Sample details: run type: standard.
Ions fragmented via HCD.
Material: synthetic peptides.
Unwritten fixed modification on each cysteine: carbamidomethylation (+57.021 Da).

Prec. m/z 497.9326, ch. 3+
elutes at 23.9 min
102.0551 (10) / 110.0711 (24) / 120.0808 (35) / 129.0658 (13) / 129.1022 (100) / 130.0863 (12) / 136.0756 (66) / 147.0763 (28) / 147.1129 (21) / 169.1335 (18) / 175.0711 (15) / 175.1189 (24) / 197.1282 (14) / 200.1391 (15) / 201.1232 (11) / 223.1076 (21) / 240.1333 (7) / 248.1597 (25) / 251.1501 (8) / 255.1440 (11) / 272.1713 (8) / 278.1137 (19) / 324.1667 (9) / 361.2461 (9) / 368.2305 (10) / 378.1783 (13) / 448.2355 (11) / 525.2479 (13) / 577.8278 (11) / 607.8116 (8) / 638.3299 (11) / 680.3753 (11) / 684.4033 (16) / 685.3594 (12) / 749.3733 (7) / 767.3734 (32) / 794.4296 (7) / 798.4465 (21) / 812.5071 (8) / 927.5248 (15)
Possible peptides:
1. SSYNLDKSVHITK: confident, 99%
PTMs: none; Calculated monoisotopic mass: 1490.7729 Da; Precursor error: +2.1 ppm; Matched intensity: 49%; Bond coverage: 8 of 12
What each peak is: 147.1129 (y1), 248.1597 (y2), 361.2461 (y3), 684.4033 (y6), 812.5071 (y7), 927.5248 (y8), 577.8278 (y10++), 175.0711 (b2), 129.1022 (y1-H2O), 130.0863 (y1-NH3), 147.0763 (a2), 324.1667 (int. SVH), 110.0711 (immonium H), 136.0756 (immonium Y)